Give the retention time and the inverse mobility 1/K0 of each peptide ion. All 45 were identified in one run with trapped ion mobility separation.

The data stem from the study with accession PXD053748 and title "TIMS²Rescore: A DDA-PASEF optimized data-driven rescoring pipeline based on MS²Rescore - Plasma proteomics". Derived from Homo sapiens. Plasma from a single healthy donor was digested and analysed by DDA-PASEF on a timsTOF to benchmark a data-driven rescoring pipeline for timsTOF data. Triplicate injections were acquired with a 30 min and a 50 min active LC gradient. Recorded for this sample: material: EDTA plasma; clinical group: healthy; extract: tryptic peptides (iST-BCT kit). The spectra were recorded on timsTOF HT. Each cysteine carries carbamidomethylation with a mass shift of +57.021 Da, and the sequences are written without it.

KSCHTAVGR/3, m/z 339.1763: 2.6 min, 1/K0 0.696
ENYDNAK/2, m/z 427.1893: 6.7 min, 1/K0 0.778
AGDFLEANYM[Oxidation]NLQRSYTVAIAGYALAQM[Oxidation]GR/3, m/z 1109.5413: 31.9 min, 1/K0 1.262
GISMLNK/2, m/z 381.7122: 17.1 min, 1/K0 0.720
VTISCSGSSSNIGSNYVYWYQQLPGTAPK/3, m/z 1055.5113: 30.9 min, 1/K0 1.125
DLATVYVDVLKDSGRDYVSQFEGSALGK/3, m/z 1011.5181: 31.5 min, 1/K0 1.110
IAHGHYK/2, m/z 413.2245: 2.8 min, 1/K0 0.756
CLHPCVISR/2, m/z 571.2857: 14.8 min, 1/K0 0.898
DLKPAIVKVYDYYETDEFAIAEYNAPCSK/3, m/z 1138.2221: 31.3 min, 1/K0 1.091
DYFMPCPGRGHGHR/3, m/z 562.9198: 15.2 min, 1/K0 0.797
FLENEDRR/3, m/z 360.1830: 11.5 min, 1/K0 0.685
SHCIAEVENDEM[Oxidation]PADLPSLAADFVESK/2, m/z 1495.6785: 31.3 min, 1/K0 1.261
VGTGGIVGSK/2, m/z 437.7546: 13.3 min, 1/K0 0.771
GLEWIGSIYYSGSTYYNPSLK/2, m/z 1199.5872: 32.0 min, 1/K0 1.248
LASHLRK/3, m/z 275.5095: 7.0 min, 1/K0 0.622
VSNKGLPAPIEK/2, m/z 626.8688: 16.2 min, 1/K0 0.932
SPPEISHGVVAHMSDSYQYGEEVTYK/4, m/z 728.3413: 22.9 min, 1/K0 0.960
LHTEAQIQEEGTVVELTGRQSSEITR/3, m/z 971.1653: 22.8 min, 1/K0 1.109
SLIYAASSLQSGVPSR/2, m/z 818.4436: 25.4 min, 1/K0 1.100
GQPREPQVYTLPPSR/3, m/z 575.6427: 19.1 min, 1/K0 0.813
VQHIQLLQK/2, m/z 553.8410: 17.6 min, 1/K0 0.903
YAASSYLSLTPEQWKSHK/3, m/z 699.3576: 23.9 min, 1/K0 0.912
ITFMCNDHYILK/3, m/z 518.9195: 24.9 min, 1/K0 0.765
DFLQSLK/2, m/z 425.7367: 25.5 min, 1/K0 0.793
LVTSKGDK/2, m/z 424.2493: 5.7 min, 1/K0 0.775
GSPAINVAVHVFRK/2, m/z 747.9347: 22.4 min, 1/K0 1.054
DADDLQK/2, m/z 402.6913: 8.6 min, 1/K0 0.735
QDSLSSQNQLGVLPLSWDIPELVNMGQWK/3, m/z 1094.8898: 33.7 min, 1/K0 1.053
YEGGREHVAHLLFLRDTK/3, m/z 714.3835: 20.0 min, 1/K0 0.969
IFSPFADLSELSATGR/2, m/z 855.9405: 32.4 min, 1/K0 1.071
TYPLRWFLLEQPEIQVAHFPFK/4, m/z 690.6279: 32.4 min, 1/K0 0.919
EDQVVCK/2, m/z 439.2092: 8.8 min, 1/K0 0.768
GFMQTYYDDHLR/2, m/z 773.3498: 22.6 min, 1/K0 1.047
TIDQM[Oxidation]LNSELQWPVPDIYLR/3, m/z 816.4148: 32.6 min, 1/K0 0.943
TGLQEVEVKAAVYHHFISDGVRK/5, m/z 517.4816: 23.5 min, 1/K0 0.818
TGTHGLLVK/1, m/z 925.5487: 13.6 min, 1/K0 1.272
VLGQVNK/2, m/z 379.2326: 11.2 min, 1/K0 0.742
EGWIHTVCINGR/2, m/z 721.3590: 22.5 min, 1/K0 0.999
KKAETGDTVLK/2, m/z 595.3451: 8.8 min, 1/K0 0.908
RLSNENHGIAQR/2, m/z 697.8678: 8.4 min, 1/K0 0.946
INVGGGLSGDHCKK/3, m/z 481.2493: 12.3 min, 1/K0 0.765
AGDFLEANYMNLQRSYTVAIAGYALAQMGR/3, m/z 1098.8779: 32.8 min, 1/K0 1.106
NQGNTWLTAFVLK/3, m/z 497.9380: 32.3 min, 1/K0 0.771
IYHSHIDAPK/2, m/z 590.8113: 11.0 min, 1/K0 0.931
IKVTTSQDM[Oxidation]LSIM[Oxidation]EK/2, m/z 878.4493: 19.1 min, 1/K0 1.093